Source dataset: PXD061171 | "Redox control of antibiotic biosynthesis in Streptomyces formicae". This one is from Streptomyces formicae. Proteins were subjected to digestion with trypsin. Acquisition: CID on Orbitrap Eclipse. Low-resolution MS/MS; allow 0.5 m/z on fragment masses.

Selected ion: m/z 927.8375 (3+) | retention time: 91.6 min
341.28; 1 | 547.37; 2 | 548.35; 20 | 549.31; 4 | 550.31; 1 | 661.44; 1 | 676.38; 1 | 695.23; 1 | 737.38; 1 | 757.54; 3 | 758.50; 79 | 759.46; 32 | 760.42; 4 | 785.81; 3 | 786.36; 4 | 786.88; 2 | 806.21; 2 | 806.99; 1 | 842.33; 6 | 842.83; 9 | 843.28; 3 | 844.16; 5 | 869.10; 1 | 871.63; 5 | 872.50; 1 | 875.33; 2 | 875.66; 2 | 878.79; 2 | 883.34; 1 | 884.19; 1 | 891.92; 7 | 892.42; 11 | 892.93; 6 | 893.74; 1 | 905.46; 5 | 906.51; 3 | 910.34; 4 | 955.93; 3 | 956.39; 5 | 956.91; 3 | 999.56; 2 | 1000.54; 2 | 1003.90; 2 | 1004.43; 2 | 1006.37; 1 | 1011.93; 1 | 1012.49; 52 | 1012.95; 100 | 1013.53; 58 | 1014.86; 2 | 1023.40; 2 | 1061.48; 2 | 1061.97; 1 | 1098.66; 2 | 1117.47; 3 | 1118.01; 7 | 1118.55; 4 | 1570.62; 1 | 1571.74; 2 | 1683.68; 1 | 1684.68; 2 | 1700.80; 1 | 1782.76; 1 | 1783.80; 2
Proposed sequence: [TMTpro]-ELNEDPSC[Carbamidomethyl]TGYIVQLPLPK[TMTpro] (prob. 99%)
Modifications: a TMTpro tag on the N-terminus, carbamidomethylation on C8 and a TMTpro tag on K19
Formula: C112[13C]14H203N25[15N]4O38S
Calculated mass: 2780.4916 Da
Intensity explained: 56%
Bond coverage: 8 of 18
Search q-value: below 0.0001
Species: Streptomyces formicae
Assignments:
341.28; 1 (none) | 547.37; 2 (none) | 548.35; 20 (y2) | 549.31; 4 (y2 isotope) | 550.31; 1 (none) | 661.44; 1 (none) | 676.38; 1 (none) | 695.23; 1 (none) | 737.38; 1 (none) | 757.54; 3 (none) | 758.50; 79 (y4) | 759.46; 32 (y4 isotope) | 760.42; 4 (none) | 785.81; 3 (b11²⁺) | 786.36; 4 (none) | 786.88; 2 (none) | 806.21; 2 (none) | 806.99; 1 (none) | 842.33; 6 (none) | 842.83; 9 (b12²⁺) | 843.28; 3 (none) | 844.16; 5 (none) | 869.10; 1 (none) | 871.63; 5 (y5) | 872.50; 1 (y5 isotope) | 875.33; 2 (none) | 875.66; 2 (none) | 878.79; 2 (none) | 883.34; 1 (none) | 884.19; 1 (none) | 891.92; 7 (none) | 892.42; 11 (b13²⁺) | 892.93; 6 (none) | 893.74; 1 (none) | 905.46; 5 (b5) | 906.51; 3 (b5 isotope) | 910.34; 4 (none) | 955.93; 3 (b14²⁺) | 956.39; 5 (none) | 956.91; 3 (none) | 999.56; 2 (y6) | 1000.54; 2 (none) | 1003.90; 2 (none) | 1004.43; 2 (none) | 1006.37; 1 (none) | 1011.93; 1 (none) | 1012.49; 52 (none) | 1012.95; 100 (b15²⁺) | 1013.53; 58 (none) | 1014.86; 2 (none) | 1023.40; 2 (none) | 1061.48; 2 (none) | 1061.97; 1 (none) | 1098.66; 2 (none) | 1117.47; 3 (b17²⁺) | 1118.01; 7 (none) | 1118.55; 4 (y17²⁺) | 1570.62; 1 (none) | 1571.74; 2 (none) | 1683.68; 1 (none) | 1684.68; 2 (none) | 1700.80; 1 (none) | 1782.76; 1 (none) | 1783.80; 2 (none)